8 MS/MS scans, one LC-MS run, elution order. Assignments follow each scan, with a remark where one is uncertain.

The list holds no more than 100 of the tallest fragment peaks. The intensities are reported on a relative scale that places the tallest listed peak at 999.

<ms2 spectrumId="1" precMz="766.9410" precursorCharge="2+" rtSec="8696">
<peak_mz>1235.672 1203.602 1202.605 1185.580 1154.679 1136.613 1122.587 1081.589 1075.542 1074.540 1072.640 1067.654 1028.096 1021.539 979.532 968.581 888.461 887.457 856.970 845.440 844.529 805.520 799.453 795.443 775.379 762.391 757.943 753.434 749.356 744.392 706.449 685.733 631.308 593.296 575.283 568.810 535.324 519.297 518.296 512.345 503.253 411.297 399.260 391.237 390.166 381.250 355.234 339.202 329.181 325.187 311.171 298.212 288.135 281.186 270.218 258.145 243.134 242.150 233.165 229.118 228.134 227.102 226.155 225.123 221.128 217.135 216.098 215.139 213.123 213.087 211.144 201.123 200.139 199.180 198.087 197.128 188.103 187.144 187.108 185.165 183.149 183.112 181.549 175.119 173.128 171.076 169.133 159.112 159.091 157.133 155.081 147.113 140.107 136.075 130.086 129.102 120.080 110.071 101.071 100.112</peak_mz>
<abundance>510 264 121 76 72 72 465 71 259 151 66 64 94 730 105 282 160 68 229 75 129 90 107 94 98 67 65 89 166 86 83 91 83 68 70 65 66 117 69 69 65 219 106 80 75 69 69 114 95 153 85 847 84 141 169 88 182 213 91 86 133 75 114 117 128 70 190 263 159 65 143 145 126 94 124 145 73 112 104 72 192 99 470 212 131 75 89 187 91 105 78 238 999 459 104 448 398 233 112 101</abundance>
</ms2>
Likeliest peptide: LK[Propionyl]LTPEYLQLMK (high, 90%)
Error: -0.6 ppm | Protein match: Erlin-2 (ERLIN2, O94905) | Measured neutral mass: 1531.867 Da | Order taken from the database: L1-K2, P5-E6, Y7-L8, L10-M11
Assignments:
Q immonium: 101.07
y(1)-H2O: 129.10
y(1)-NH3: 130.09
Y immonium: 136.08
y(1): 147.11
a(2): 270.22
b(2)-NH3: 281.19
b(2): 298.21
int(LQL): 355.23
int(K[Propionyl]LT-H2O): 381.25
int(PEY): 390.17
y(3): 391.24
int(K[Propionyl]LT): 399.26
b(3): 411.30
int(PEYL): 503.25
b(4): 512.35
int(YLQL): 518.30
y(4): 519.30
int(PEYLQ): 631.31
int(PEYLQL): 744.39
parent-H2O(2+): 757.94
y(6): 795.44
y(8): 1021.54
y(9): 1122.59
y(10): 1235.67

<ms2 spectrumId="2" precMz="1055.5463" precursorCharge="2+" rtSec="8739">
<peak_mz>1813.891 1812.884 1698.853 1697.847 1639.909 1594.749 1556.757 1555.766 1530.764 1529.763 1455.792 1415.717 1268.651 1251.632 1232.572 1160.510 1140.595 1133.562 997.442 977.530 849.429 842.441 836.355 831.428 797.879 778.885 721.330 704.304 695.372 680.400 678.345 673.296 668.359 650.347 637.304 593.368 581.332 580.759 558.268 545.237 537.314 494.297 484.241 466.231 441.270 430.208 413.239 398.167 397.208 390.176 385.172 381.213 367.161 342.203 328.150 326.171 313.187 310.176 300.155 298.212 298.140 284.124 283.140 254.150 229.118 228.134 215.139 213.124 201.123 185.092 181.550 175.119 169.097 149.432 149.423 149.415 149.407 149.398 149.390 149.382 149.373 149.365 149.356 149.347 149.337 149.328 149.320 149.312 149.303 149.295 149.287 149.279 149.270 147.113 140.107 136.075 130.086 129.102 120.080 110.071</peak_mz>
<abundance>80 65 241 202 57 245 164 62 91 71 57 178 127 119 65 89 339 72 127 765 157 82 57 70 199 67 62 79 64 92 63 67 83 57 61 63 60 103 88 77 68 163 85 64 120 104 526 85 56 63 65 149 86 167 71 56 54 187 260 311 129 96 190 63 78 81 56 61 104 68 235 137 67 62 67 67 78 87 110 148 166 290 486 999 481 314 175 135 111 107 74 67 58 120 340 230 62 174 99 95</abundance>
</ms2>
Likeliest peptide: LK[Propionyl]DPANFQYPAESVLAYK (high, 90%)
Error: -0.1 ppm | Protein match: NAD(P)H dehydrogenase [quinone] 1 (NQO1, P15559) | Measured neutral mass: 2109.078 Da | Order taken from the database: L1-K2, P4-A5, P10-E12
Assignments:
F immonium: 120.08
y(1)-H2O: 129.10
y(1)-NH3: 130.09
Y immonium: 136.08
y(1): 147.11
int(PAN): 283.14
int(DPA): 284.12
int(PAE): 298.14
b(2): 298.21
y(2): 310.18
y(3): 381.21
int(PAES): 385.17
int(NFQ): 390.18
int(K[Propionyl]DP): 397.21
int(DPAN): 398.17
b(3): 413.24
int(PANF): 430.21
int(PAESV): 484.24
y(4): 494.30
int(PANFQ): 558.27
b(5): 581.33
y(5): 593.37
b(6)-NH3: 678.35
y(6): 680.40
b(6): 695.37
int(PANFQY): 721.33
b(7): 842.44
y(15)(2+): 849.43
y(9): 977.53
b(9): 1133.56
y(10): 1140.60
y(11)-NH3: 1251.63
y(11): 1268.65
y(12): 1415.72
y(13): 1529.76
y(13)+i: 1530.76
y(15): 1697.85
y(15)+i: 1698.85
y(16): 1812.88
y(16)+i: 1813.89

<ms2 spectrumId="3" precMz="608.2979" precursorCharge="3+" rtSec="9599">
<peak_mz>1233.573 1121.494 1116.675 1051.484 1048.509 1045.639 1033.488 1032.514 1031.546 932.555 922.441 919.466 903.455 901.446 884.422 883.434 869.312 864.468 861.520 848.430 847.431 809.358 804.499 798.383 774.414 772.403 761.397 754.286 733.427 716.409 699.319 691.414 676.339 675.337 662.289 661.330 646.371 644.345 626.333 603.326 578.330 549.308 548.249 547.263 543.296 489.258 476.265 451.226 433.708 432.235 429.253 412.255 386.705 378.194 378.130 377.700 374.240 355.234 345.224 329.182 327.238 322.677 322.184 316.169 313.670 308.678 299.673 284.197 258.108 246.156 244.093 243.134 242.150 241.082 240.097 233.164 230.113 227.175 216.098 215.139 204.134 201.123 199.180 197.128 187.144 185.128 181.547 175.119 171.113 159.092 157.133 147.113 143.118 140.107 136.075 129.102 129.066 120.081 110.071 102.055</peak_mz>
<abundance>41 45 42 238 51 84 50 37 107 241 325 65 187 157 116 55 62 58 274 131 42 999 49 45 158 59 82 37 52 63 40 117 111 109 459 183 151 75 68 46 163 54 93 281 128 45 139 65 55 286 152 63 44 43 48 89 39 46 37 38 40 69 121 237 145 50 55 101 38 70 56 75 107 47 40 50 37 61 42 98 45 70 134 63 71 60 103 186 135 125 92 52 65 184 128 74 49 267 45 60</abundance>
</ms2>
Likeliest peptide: MK[Propionyl]LNTQEIFDDWAR (moderate, 70%)
Measured neutral mass: 1821.872 Da
Assignments:
E immonium: 102.06
F immonium: 120.08
W immonium: 159.09
y(1): 175.12
int(EI-CO): 215.14
int(NT): 216.10
int(TQ): 230.11
int(QE-H2O): 240.10
int(EI): 243.13
y(2): 246.16
int(QE): 258.11
b(5)-H2O(2+): 313.67
b(2): 316.17
b(5)(2+): 322.68
int(LNT): 329.18
b(6)-H2O(2+): 377.70
int(FDD): 378.13
b(6)-NH3(2+): 378.19
b(6)(2+): 386.71
int(K[Propionyl]LN): 412.26
b(3): 429.25
y(3): 432.24
b(7)(2+): 451.23
b(4): 543.30
y(4): 547.26
b(5)-H2O: 626.33
b(5): 644.35
y(5): 662.29
b(6): 772.40
y(6): 809.36
b(7)-H2O: 883.43
b(7)-NH3: 884.42
b(7): 901.45
y(7): 922.44
y(8): 1051.48

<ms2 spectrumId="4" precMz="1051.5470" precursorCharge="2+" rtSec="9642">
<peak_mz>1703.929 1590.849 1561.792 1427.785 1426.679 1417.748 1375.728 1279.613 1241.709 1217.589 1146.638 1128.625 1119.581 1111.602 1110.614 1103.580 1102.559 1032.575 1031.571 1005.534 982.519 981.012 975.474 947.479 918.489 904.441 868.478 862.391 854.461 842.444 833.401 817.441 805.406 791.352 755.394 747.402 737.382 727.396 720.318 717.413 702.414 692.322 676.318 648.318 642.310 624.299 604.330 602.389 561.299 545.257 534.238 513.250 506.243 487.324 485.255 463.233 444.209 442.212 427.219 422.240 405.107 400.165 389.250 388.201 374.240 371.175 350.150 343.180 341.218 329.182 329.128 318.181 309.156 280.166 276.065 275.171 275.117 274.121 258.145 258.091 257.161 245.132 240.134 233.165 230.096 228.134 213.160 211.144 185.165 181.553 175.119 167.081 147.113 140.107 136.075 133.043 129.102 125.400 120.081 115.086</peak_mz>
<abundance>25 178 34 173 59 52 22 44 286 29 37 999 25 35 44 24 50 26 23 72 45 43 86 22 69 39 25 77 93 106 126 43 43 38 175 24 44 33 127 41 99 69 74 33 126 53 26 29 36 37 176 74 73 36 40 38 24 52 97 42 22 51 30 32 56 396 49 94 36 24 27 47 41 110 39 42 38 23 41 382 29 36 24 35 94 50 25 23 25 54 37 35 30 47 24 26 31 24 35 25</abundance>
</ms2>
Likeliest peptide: IVQAEGEAEAAK[Carbamidomethyl]MLGEALSK (very low, 20%) or IVQAEGEAEAAKM[Carbamidomethyl]LGEALSK (very low, 15%)
Measured neutral mass: 2101.079 Da
Assignments under the best match:
y(1)-H2O: 129.10
y(1): 147.11
a(2): 185.17
b(2): 213.16
b(3): 341.22
y(6): 604.33
y(7): 717.41
y(13): 1375.73
y(15): 1561.79

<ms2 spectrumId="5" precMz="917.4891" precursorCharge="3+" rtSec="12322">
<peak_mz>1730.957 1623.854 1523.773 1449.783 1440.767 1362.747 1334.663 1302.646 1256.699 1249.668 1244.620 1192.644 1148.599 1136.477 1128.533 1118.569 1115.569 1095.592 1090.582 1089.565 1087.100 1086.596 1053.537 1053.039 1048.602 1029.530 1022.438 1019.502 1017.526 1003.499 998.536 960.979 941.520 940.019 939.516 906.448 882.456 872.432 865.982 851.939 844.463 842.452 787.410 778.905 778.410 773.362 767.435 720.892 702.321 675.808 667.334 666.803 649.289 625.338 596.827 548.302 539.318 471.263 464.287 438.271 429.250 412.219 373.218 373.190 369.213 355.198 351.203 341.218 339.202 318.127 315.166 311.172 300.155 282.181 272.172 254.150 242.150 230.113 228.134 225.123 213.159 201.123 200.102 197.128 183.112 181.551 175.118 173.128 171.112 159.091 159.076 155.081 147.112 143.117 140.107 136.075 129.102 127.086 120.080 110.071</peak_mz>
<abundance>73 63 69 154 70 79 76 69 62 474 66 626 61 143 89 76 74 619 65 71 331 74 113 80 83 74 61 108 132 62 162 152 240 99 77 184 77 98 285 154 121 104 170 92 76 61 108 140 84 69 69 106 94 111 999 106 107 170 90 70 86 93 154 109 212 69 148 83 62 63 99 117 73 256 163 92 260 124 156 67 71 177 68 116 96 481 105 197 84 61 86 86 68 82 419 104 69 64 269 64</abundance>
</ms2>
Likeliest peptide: LQMWVDVFPK[Propionyl]SLGPPGPPFNITPR at M+1 (high, 90%)
Protein match: Myoferlin (MYOF, Q9NZM1) | Measured neutral mass: 2749.445 Da (M+1 peak) | Order taken from the database: L1-Q2, W4-D6, P9-K10, P18-I21
Assignments:
F immonium: 120.08
int(GP-CO): 127.09
int(LG-CO): 143.12
int(GP): 155.08
W immonium: 159.09
int(LG): 171.11
int(SL-CO): 173.13
y(1): 175.12
int(SL-H2O): 183.11
int(SL): 201.12
b(2)-NH3: 225.12
int(NI): 228.13
b(2): 242.15
y(2): 272.17
int(PK[Propionyl]): 282.18
int(MW): 318.13
int(PK[Propionyl]S-H2O): 351.20
int(SLGP): 355.20
int(PK[Propionyl]S): 369.21
b(3): 373.19
y(3): 373.22
int(FPK[Propionyl]): 429.25
y(8)(2+): 471.26
int(PK[Propionyl]SLG): 539.32
y(10)(2+): 548.30
y(11)(2+): 596.83
y(12)(2+): 625.34
b(6): 773.36
y(7): 844.46
y(16)(2+): 865.98
b(7): 872.43
y(17)(2+): 939.52
y(17)(2+)+i: 940.02
y(8): 941.52
y(9): 998.54
b(8): 1019.50
y(20)-H2O(2+): 1087.10
y(10): 1095.59
y(11): 1192.64
y(12): 1249.67
y(13): 1362.75
y(14): 1449.78
y(16): 1730.96

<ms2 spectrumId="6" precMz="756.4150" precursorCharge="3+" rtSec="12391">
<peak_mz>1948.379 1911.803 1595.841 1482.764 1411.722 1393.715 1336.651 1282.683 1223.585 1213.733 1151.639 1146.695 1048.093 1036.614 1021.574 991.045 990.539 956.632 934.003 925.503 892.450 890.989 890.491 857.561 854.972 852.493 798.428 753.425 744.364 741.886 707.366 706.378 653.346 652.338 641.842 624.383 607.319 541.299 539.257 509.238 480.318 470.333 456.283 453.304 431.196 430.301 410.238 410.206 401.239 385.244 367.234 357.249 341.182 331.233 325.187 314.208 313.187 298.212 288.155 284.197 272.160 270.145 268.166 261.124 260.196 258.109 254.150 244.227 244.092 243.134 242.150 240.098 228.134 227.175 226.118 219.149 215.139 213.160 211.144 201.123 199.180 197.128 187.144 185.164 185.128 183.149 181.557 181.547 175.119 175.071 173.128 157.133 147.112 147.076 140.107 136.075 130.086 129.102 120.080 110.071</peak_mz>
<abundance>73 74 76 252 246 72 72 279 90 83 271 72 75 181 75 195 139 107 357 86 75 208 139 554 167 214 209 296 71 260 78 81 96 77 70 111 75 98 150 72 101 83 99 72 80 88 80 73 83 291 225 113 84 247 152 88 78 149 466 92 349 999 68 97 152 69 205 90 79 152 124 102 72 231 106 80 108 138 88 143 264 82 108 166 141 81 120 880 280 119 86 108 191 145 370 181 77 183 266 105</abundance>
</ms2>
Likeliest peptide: SSLLSALLAEMDK[Propionyl]VEGHVAIK (high, 90%)
Error: -0.5 ppm | Protein match: Multidrug resistance-associated protein 1 (ABCC1, P33527) | Measured neutral mass: 2266.223 Da | Order taken from the database: G16-H17
Assignments:
H immonium: 110.07
y(1)-H2O: 129.10
y(1)-NH3: 130.09
a(2): 147.08
y(1): 147.11
b(2): 175.07
int(LSA-H2O): 254.15
y(2): 260.20
b(3)-H2O: 270.15
int(LSA): 272.16
int(VAI): 284.20
b(3): 288.16
int(ALL): 298.21
y(3)-NH3: 314.21
y(3): 331.23
int(LLSA): 385.24
b(4): 401.24
y(4): 430.30
int(MDK[Propionyl]): 431.20
b(6)-H2O: 541.30
y(6): 624.38
y(11)(2+): 641.84
y(13)(2+): 741.89
y(7): 753.43
y(14)(2+): 798.43
y(8): 852.49
y(15)(2+): 854.97
y(16)(2+): 890.49
y(16)(2+)+i: 890.99
y(17)(2+): 934.00
y(18)(2+): 990.54
y(18)(2+)+i: 991.05
y(9): 1036.61
y(10): 1151.64
y(11): 1282.68
y(12)-H2O: 1393.72
y(12): 1411.72
y(13): 1482.76
y(14): 1595.84

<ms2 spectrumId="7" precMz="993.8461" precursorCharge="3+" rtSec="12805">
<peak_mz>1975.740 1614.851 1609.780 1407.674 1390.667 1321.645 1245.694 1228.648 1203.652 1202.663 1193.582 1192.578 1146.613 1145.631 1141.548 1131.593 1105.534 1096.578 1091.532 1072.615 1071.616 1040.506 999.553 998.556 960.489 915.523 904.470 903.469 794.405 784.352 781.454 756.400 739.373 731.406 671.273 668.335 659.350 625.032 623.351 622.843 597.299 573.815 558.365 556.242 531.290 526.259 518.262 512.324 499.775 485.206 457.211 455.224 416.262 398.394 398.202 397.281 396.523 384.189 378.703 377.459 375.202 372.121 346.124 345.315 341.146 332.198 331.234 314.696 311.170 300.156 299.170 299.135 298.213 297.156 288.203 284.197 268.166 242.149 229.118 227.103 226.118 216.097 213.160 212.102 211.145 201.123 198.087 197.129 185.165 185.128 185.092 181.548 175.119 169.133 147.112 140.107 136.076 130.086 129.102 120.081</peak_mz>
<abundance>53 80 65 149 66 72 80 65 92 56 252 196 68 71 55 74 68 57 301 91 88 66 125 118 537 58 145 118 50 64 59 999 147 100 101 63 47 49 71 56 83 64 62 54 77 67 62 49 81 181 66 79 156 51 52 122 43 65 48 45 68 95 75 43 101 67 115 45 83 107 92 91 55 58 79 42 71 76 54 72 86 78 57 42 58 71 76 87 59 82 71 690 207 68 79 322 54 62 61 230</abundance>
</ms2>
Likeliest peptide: VLK[Propionyl]NSSLAEFVQSLSQTMGFPQDQIR (high, 90%)
Error: -0.2 ppm | Protein match: Ubiquitin carboxyl-terminal hydrolase 7 (USP7, Q93009) | Measured neutral mass: 2978.516 Da | Order taken from the database: V1-L2, N4-E9, F10-V11, Q12-L14, S15-Q16
Assignments:
F immonium: 120.08
y(1): 175.12
a(2): 185.17
b(2): 213.16
y(2): 288.20
int(PQD): 341.15
int(FVQ): 375.20
y(6)(2+): 378.70
b(3): 397.28
y(3): 416.26
b(9)(2+): 499.78
y(4): 531.29
b(11)(2+): 622.84
y(5): 659.35
y(6)-NH3: 739.37
y(6): 756.40
y(7): 903.47
y(8): 960.49
b(9): 998.56
b(9)+i: 999.55
y(9): 1091.53
y(10): 1192.58
y(10)+i: 1193.58
y(12): 1407.67

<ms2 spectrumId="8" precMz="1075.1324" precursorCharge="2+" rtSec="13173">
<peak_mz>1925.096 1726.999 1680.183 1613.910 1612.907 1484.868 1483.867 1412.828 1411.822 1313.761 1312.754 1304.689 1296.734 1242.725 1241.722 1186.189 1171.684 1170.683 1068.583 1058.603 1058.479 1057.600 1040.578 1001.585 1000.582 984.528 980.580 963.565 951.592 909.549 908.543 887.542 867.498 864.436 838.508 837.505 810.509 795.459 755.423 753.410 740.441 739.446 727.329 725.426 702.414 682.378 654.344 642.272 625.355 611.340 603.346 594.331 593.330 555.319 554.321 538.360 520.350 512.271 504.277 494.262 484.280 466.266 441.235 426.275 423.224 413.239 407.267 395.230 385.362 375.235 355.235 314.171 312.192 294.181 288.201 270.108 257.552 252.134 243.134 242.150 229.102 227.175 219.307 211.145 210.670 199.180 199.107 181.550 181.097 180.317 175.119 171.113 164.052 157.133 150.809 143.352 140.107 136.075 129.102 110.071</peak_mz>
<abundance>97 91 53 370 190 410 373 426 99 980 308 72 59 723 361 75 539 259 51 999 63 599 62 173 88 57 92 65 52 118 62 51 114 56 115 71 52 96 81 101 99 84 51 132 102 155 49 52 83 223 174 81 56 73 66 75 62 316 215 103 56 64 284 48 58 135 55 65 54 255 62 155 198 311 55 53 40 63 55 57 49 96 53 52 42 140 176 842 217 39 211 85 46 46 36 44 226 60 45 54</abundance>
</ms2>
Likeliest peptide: ILPTLEAVAALGNK[Propionyl]VVESLR (high, 90%)
Error: -0.7 ppm | Protein match: Interleukin enhancer-binding factor 2 (ILF2, Q12905) | Measured neutral mass: 2148.250 Da | Order taken from the database: P3-L5, E6-A7, N13-K14
Assignments:
y(1): 175.12
a(2): 199.18
b(2): 227.18
int(AVA): 242.15
y(2): 288.20
int(LPT-H2O): 294.18
int(LPT): 312.19
int(LEA): 314.17
int(VAAL): 355.24
y(3): 375.24
b(4)-H2O: 407.27
int(LEAV): 413.24
int(PTLE): 441.24
y(4): 504.28
int(PTLEA): 512.27
b(5)-H2O: 520.35
b(5): 538.36
y(5): 603.35
int(PTLEAV): 611.34
y(6): 702.41
b(8): 837.51
b(9): 908.54
y(8): 1000.58
y(9)-NH3: 1040.58
y(9): 1057.60
y(10): 1170.68
y(11): 1241.72
y(12): 1312.75
y(13): 1411.82

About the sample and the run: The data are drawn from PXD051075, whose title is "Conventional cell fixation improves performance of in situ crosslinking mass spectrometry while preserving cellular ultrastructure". Species listed for the study: Escherichia coli and Homo sapiens. Sample conditions: strain: A549; material: cells; treatment: 4% formaldehyde fixation; dose: 1 mM labeling reagent; time: 30 min labeling; medium: Ham's F-12K with 10% FBS. The digest was prepared with trypsin. Fragment spectra were generated by HCD and measured on Orbitrap Eclipse.